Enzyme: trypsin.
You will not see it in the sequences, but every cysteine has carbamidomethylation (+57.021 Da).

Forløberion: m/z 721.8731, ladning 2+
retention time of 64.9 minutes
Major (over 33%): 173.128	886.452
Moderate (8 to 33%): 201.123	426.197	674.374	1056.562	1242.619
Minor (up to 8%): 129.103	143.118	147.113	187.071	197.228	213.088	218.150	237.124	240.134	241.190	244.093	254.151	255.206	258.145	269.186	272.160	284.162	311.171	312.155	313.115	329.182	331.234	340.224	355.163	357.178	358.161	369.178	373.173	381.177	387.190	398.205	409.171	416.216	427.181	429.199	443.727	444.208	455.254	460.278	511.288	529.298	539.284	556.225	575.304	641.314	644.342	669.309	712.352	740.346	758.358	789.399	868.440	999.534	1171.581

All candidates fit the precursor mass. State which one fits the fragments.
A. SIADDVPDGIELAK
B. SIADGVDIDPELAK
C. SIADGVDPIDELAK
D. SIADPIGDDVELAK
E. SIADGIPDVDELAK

Final answer: E, SIADGIPDVDELAK. Series b and y, matched ions: 10 for A, 12 for B, 14 for C, 12 for D and 18 for E.

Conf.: almost certain
Explained peaks: {"147.11": "y1", "218.15": "y2", "331.23": "y3", "460.28": "y4", "575.30": "y5", "674.37": "y6", "789.40": "y7", "886.45": "y8", "443.73": "y8(2+)", "999.53": "y9", "1056.56": "y10", "1171.58": "y11", "1242.62": "y12", "201.12": "b2", "272.16": "b3", "387.19": "b4", "444.21": "b5", "868.44": "b9", "129.10": "y1-H2O", "254.15": "b3-H2O", "369.18": "b4-H2O", "426.20": "b5-H2O", "539.28": "b6-H2O", "173.13": "a2", "416.22": "a5", "187.07": "internal-AD", "213.09": "internal-PD", "244.09": "internal-ADG", "312.16": "internal-PDV", "357.18": "internal-IADG", "358.16": "internal-DEL", "427.18": "internal-PDVD", "429.20": "internal-DELA", "556.23": "internal-PDVDE", "669.31": "internal-PDVDEL"}